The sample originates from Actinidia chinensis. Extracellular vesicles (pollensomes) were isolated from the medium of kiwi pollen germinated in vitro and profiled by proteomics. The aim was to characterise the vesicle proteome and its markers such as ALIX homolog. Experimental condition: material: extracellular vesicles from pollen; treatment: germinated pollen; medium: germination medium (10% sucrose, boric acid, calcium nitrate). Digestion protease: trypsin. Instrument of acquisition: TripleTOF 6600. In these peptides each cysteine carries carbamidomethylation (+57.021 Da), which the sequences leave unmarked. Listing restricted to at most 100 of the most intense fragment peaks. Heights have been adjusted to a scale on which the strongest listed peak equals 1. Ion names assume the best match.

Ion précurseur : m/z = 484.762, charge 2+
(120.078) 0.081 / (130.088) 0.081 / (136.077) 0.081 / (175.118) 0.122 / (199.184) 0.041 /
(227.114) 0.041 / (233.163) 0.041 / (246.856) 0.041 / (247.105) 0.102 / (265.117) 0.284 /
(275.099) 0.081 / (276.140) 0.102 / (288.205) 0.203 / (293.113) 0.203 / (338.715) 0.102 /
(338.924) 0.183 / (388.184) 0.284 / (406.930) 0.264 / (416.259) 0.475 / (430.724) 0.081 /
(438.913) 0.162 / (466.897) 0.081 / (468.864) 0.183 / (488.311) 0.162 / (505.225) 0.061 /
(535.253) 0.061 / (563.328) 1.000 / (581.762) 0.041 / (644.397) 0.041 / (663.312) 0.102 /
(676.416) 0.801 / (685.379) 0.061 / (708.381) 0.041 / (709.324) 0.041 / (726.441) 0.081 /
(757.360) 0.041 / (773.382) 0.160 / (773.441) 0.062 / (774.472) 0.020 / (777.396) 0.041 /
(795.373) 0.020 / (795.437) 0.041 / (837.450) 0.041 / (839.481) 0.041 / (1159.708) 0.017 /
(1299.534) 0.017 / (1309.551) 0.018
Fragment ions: y1 +R (175.118), y2 +I (288.205), y3 +Q (416.259), y4 +F (563.328), y5 +L (676.416), y5²⁺ (338.715), y6 +Y (839.481), b2 +EY (293.113), b2-H2O (275.099), b3-H2O (388.184), b4-H2O (535.253), b5-H2O (663.312), b6-NH3 (777.396), a2 (265.117), immonium F (120.078), immonium Y (136.077)
Candidates, best first:
#1 EYLFQIR, probability 99%
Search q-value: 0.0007
Protein: Aspartic proteinase-like protein (CEY00_Acc24708, A0A2R6PWQ4)
Measured neutral mass: 967.509 Da